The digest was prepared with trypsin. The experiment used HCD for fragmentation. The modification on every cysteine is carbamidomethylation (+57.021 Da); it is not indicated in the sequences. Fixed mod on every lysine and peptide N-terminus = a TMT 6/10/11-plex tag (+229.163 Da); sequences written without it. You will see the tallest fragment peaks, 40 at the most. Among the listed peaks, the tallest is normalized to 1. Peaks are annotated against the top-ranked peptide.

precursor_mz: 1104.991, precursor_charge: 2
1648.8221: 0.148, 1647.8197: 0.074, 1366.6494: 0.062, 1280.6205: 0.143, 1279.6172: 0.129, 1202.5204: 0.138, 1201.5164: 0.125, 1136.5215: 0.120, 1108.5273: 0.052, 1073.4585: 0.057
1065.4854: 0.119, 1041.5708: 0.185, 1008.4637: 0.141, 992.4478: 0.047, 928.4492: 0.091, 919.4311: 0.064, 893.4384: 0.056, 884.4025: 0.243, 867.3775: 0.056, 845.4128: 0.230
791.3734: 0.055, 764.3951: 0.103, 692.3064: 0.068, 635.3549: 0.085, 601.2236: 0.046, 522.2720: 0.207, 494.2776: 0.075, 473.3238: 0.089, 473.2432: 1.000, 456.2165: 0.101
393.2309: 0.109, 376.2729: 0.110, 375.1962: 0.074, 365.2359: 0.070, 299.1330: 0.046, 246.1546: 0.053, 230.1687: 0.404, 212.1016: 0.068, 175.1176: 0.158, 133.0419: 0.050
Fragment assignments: y4 473.2432 | whole tag 230.1687 | b2 522.2720 | y1 175.1176 | b6 1008.4637 | y11 isotope 1202.5204 | y11 1201.5164 | b8 1136.5215 | b7 1065.4854 | b1 393.2309 | b4 764.3951 | y4-NH3 456.2165 | b3 635.3549 | a2 494.2776 | a1 365.2359 | internal PN 212.1016 | y9 1073.4585 | b5 893.4384 | a8 1108.5273 | imm C(cam) 133.0419 | internal PVCED 601.2236 | internal PNS 299.1330
Leading candidate: YELEEDGAPVCEDPNSR (99%)
Formula: C89[13C]4H142N23[15N]O36S
Share of listed intensity explained: 63%
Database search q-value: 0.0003
Observed mass: 2207.967 Da